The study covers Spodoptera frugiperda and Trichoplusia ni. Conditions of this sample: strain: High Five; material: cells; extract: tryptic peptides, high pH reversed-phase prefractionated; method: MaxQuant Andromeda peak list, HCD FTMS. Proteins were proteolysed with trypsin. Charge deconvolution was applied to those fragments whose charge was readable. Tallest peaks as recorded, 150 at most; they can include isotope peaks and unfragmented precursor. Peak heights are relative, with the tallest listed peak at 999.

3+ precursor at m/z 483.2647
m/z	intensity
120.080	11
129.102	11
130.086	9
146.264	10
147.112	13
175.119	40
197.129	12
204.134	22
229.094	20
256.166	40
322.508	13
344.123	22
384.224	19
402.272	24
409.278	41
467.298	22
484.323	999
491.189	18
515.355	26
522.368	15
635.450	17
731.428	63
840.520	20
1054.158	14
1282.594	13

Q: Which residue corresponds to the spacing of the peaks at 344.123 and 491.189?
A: With a residue mass of 147.068, phenylalanine (F) matches the gap of 147.066.

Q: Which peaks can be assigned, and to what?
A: {"147.112": "y1 +K", "402.272": "y4 +AAL", "515.355": "y5 +I", "731.428": "y7 +SE", "229.094": "b2 +NN", "344.123": "b3 +D", "491.189": "b4 +F", "129.102": "y1-H2O", "130.086": "y1-NH3", "256.166": "internal-IAA", "120.080": "immonium F"}

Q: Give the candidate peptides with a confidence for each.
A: NNDFLISEIAALK
Match confidence: secure

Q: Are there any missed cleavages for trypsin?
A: No missed cleavages.

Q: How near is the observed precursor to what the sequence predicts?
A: Against the calculated m/z of 483.2646, the error is +0.3 ppm.